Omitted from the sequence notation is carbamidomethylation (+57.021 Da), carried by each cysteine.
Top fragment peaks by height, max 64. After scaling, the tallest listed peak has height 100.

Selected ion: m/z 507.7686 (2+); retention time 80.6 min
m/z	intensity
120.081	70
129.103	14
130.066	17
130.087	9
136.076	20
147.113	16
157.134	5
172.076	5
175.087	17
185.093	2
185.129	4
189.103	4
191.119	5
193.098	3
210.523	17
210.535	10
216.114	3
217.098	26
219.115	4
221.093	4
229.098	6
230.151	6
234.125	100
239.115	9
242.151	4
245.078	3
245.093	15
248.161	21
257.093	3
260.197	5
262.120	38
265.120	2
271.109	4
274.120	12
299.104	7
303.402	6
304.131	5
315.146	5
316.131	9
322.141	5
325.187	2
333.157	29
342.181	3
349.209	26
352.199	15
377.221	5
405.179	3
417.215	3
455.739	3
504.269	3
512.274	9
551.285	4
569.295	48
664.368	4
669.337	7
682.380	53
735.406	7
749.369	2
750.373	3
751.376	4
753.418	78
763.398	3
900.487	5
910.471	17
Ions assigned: 147.113 y1 +K; 248.161 y2 +T; 349.209 y3 +T; 512.274 y4 +Y; 569.295 y5 +G; 682.380 y6 +L; 753.418 y7 +A; 900.487 y8 +F; 262.120 b2 +NF; 333.157 b3 +A; 129.103 y1-H2O; 130.087 y1-NH3; 230.151 y2-H2O; 551.285 y5-H2O; 664.368 y6-H2O; 735.406 y7-H2O; 245.093 b2-NH3; 315.146 b3-H2O; 316.131 b3-NH3; 749.369 b7-H2O; 234.125 a2; 157.134 int. AL-CO; 185.129 int. AL; 191.119 int. FA-CO; 193.098 int. GY-CO; 219.115 int. FA; 221.093 int. GY; 242.151 int. ALG; 265.120 int. YT; 304.131 int. GYT-H2O; 322.141 int. GYT; 120.081 imm(F); 136.076 imm(Y)
Match: NFALGYTTK
Assignment confidence: very high, 99%
Elemental formula: C47H71N11O14
Calculated mass: 1013.5182 Da
Bonds covered: 8 of 8
Protein's organism: Drosophila melanogaster
Measured neutral mass: 1013.523 Da
Specificity: one end was not made by the enzyme
Stretches of unproven order: none

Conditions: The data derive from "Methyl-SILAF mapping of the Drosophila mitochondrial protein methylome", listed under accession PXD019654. The sample was sourced from Drosophila melanogaster. Digestion: trypsin. Fragmentation was done with HCD.